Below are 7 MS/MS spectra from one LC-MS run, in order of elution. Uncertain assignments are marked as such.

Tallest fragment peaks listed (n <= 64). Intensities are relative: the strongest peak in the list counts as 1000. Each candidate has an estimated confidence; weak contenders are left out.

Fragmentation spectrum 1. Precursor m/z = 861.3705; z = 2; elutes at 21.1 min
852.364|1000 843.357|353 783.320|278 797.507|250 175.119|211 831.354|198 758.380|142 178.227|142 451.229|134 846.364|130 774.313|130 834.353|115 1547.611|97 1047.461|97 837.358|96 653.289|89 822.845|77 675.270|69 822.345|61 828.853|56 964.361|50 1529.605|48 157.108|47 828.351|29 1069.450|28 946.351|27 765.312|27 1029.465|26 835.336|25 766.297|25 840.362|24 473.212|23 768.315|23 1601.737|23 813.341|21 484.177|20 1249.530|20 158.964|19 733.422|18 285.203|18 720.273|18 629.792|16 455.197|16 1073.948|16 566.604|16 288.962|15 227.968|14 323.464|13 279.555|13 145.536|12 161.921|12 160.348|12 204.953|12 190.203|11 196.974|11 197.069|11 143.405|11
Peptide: RKPSSSDSSDSDFER plus a sodium ion in place of a proton (+21.982 Da), site not determined 0.40
Interpreted peaks: 175.12 y1; 473.21 y3; 675.27 y5; 964.36 y8; 783.32 y14(2+); 285.20 b2; 758.38 b7; 1047.46 b10; 1249.53 b12; 1547.61 b14; 774.31 b14(2+); 157.11 y1-18; 455.20 y3-18; 946.35 y8-18; 1029.47 b10-18; 1529.61 b14-18; 765.31 b14-18(2+); 852.36 prec-18(2+)

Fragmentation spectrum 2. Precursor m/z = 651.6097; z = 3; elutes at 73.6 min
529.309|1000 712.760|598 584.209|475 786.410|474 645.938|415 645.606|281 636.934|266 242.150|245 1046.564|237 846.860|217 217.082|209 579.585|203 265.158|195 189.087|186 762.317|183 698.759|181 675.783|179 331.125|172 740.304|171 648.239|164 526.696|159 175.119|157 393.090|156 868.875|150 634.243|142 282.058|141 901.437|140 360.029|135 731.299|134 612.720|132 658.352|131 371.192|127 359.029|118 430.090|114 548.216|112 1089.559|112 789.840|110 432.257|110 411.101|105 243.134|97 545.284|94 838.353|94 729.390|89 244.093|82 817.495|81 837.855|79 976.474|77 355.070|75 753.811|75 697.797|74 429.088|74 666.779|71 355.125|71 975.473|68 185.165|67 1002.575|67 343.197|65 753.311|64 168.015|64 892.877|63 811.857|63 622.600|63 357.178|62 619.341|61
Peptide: SENVEGTPAEDGAEPGSLR + a calcium ion in place of two protons (+37.947 Da) (site open) 0.90
Interpreted peaks: 175.12 y1; 432.26 y4; 529.31 y5; 265.16 y5(2+); 658.35 y6; 729.39 y7; 786.41 y8; 901.44 y9; 762.32 y15(2+); 811.86 y16(2+); 868.88 y17(2+); 579.59 y17(3+); 622.60 y18(3+); 217.08 b2; 331.13 b3; 753.31 y15-18(2+); 753.81 y15-17(2+); 189.09 a2; 645.61 prec-18(3+); 645.94 prec-17(3+); 244.09 int. DGA

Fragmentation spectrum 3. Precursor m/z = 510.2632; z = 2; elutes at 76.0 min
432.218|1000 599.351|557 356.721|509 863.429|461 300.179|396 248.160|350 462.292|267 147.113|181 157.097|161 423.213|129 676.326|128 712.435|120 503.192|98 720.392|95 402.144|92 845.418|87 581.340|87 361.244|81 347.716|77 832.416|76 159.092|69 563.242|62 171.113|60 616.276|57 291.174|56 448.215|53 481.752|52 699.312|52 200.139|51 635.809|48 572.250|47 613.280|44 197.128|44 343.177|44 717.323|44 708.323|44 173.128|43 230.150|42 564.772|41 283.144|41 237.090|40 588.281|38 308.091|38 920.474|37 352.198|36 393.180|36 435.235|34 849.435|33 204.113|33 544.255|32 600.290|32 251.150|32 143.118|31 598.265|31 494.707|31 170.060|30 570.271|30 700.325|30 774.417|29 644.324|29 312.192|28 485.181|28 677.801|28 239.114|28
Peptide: GVC[Trioxidation]IHTLTK 0.90
Mass error: +0.1 ppm | Intensity explained: 73% | Cleavages seen: 8 of 8 | Order taken from the database: none
Interpreted peaks: 147.11 y1; 248.16 y2; 361.24 y3; 462.29 y4; 599.35 y5; 300.18 y5(2+); 712.44 y6; 356.72 y6(2+); 863.43 y7; 432.22 y7(2+); 481.75 y8(2+); 157.10 b2; 308.09 b3; 230.15 y2-18; 581.34 y5-18; 291.17 y5-18(2+); 347.72 y6-18(2+); 845.42 y7-18; 423.21 y7-18(2+); 239.11 int. HT; 251.15 int. IH; 352.20 int. IHT; 402.14 int. C[Trioxidation]IH; 503.19 int. C[Trioxidation]IHT

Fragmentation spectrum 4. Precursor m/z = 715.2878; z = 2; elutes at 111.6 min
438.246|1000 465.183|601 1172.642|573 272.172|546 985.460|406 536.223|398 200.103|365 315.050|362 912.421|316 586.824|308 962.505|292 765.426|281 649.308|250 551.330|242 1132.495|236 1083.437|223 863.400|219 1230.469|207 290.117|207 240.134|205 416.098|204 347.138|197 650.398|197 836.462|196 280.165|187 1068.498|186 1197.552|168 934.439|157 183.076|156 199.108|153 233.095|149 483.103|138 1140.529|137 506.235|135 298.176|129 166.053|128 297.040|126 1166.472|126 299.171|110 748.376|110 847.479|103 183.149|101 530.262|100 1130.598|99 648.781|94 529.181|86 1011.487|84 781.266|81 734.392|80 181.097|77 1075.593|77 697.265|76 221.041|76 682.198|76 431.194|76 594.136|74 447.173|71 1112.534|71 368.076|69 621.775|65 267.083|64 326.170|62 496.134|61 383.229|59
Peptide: AQM[Oxidation]C[Methylthio]ADVLPS[Phospho]PR 0.99
Mass error: +0.7 ppm | Intensity explained: 50% | Cleavages seen: 8 of 11 | Order taken from the database: A1-Q2, P9-S10, P11-R12
Interpreted peaks: 272.17 y2; 536.22 y4; 649.31 y5; 748.38 y6; 863.40 y7; 934.44 y8; 1083.44 y9; 1230.47 y10; 200.10 b2; 347.14 b3; 496.13 b4; 682.20 b6; 781.27 b7; 438.25 y4-98; 551.33 y5-98; 650.40 y6-98; 765.43 y7-98; 836.46 y8-98; 985.46 y9-98; 1132.50 y10-98; 1166.47 y10-64; 183.08 b2-17; 221.04 int. C[Methylthio]A; 297.04 int. M[Oxidation]C[Methylthio]; 368.08 int. M[Oxidation]C[Methylthio]A; 483.10 int. M[Oxidation]C[Methylthio]AD

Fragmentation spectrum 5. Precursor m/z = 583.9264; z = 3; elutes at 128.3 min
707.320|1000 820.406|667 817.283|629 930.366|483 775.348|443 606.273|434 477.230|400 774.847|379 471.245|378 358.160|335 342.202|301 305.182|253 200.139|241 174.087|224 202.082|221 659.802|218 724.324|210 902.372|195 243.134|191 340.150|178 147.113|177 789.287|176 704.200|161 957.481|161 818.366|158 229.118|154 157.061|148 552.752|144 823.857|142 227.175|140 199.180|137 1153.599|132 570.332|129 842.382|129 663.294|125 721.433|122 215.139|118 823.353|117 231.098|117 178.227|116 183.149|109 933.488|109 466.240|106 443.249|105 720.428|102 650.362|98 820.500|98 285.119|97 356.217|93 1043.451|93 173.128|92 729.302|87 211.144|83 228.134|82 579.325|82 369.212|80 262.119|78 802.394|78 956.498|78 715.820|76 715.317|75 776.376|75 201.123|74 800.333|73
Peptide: NSTEC[Methylthio]TLILTEGDSAK and a sodium ion in place of a proton (+21.982 Da), position not fixed by the fragments 0.90
Interpreted peaks: 147.11 y1; 305.18 y3; 477.23 y5; 606.27 y6; 707.32 y7; 820.41 y8; 933.49 y9; 724.32 y13(2+); 774.85 y14(2+); 818.37 y15(2+); 202.08 b2; 704.20 b6; 817.28 b7; 930.37 b8; 1043.45 b9; 200.14 y2-18; 201.12 y2-17; 802.39 y8-18; 715.32 y13-18(2+); 285.12 b3-18; 174.09 a2; 789.29 a7; 902.37 a8; 199.18 int. LI-28; 215.14 int. TL; 227.18 int. LI; 231.10 int. TE; 715.82 y13-18(2+) 13C; 775.35 y14(2+) 13C

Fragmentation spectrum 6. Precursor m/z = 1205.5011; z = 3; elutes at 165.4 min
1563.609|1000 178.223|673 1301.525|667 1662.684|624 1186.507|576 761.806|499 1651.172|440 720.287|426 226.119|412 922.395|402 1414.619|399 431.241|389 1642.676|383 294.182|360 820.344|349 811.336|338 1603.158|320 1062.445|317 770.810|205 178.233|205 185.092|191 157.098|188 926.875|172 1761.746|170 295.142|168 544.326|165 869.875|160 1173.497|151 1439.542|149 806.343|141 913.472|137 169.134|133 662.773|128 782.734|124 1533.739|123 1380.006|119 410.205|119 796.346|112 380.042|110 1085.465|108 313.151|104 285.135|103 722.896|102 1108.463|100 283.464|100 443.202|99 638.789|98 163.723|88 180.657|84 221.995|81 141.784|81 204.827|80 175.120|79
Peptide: SPQPPVEEEDEHFDDTVVC[Methylthio]LDTYNC[Methylthio]DLHFK via the M+1 peak 0.99
Intensity explained: 55% | Cleavages seen: 14 of 29 | Order taken from the database: S1-P2, P5-T16, N24-D26, F29-K30
Interpreted peaks: 294.18 y2; 431.24 y3; 544.33 y4; 922.40 y7; 1085.47 y8; 1186.51 y9; 1301.53 y10; 1414.62 y11; 1563.61 y12; 1662.68 y13; 1761.75 y14; 1651.17 y27(2+); 185.09 b2; 313.15 b3; 410.21 b4; 926.88 b16(2+); 1642.68 y27-17(2+); 295.14 b3-18; 157.10 a2; 226.12 int. PQ; 285.14 int. HF

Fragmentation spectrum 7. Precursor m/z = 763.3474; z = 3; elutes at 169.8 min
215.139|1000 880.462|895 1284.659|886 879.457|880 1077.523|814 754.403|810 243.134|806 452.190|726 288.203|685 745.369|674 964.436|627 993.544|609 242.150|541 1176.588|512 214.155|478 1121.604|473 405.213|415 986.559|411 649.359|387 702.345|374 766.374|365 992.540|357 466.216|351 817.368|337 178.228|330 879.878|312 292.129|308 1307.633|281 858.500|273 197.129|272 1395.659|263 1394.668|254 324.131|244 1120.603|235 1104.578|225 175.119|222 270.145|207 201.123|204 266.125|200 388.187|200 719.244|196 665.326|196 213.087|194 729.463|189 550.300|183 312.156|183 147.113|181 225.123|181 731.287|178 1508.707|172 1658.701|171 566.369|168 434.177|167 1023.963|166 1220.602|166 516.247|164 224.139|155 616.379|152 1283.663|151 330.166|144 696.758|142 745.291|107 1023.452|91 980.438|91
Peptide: LQ[Deamidated]SSLTC[Methylthio]NSMVLFDHVGC[Methylthio]LK 0.90
Mass error: +1.1 ppm | Intensity explained: 30% | Cleavages seen: 13 of 19 | Order taken from the database: L1-Q2, S4-L5, T6-C7, H15-V16, G17-L19
Interpreted peaks: 147.11 y1; 466.22 y4; 702.35 y6; 817.37 y7; 964.44 y8; 1077.52 y9; 1176.59 y10; 1307.63 y11; 1394.67 y12; 1508.71 y13; 879.88 y15(2+); 1023.45 y18(2+); 243.13 b2; 330.17 b3; 225.12 b2-18; 312.16 b3-18; 215.14 a2; 1023.96 y18(2+) 13C

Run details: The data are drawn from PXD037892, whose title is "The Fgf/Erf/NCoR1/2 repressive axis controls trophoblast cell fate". Source organism: Mus musculus. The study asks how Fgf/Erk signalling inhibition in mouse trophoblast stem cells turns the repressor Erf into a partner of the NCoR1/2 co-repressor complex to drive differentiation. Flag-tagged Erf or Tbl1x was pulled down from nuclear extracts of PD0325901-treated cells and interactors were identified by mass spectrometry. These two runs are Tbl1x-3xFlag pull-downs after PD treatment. Sample conditions: strain: TSGFP trophoblast stem cell line; material: trophoblast stem cells; genotype: Tbl1x-3xFlag overexpression; treatment: PD0325901; dose: 3 µM; extract: anti-FLAG co-immunoprecipitation of nuclear extract, on-bead digest; method: Orbitrap Fusion Lumos. The protease here was trypsin. Fragmentation was done with HCD.